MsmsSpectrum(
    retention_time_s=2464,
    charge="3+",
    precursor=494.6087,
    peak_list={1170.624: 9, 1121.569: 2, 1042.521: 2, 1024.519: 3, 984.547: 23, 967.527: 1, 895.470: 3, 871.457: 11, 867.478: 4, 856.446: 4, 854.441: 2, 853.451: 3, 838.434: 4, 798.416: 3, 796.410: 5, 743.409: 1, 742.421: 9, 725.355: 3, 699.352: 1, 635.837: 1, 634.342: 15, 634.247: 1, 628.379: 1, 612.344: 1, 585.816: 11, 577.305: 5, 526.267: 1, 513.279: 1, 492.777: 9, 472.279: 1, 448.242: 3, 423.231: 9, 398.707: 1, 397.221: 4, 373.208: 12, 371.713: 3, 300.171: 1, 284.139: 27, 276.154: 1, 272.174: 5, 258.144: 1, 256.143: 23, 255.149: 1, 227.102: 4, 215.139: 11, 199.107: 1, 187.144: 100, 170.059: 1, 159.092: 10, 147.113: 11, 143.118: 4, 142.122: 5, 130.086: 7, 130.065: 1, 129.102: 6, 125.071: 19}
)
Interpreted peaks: y1 147.113, y2 276.154, y3 373.208, y4 472.279, y5 628.379, y6 742.421, y6++ 371.713, y7 871.457, y8 984.547, y8++ 492.777, y9 1170.624, y9++ 585.816, y10++ 634.342, y10+++ 423.231, b2 215.139, b7 854.441, y1-H2O 129.102, y1-NH3 130.086, y2-H2O 258.144, y7-H2O 853.451, y8-NH3 967.527, y9-NH3++ 577.305, a2 187.144, PE-CO internal 199.107, PE internal 227.102, PW-CO internal 256.143, WL-CO internal 272.174, PW internal 284.139, WL internal 300.171, IPW internal 397.221, LENR internal 513.279, PWLE internal 526.267, PWLENR internal 796.410, immonium W 159.092
Plausible peptides:
1. TIPWLENRVPEK - 99%
Modified residues: none
Chemical formula: C68H108N18O19
Theoretical neutral mass: 1480.8038 Da
Error: +0.3 ppm
Explained intensity: 83%
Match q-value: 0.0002
Observed mass: 1480.804 Da
Order not fixed by the main ion series: T1-I2

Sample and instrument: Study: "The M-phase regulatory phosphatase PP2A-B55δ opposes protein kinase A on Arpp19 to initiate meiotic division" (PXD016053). Sampled organism(s): Xenopus laevis. The peptides result from digestion with trypsin. The spectra were recorded on Q Exactive Plus.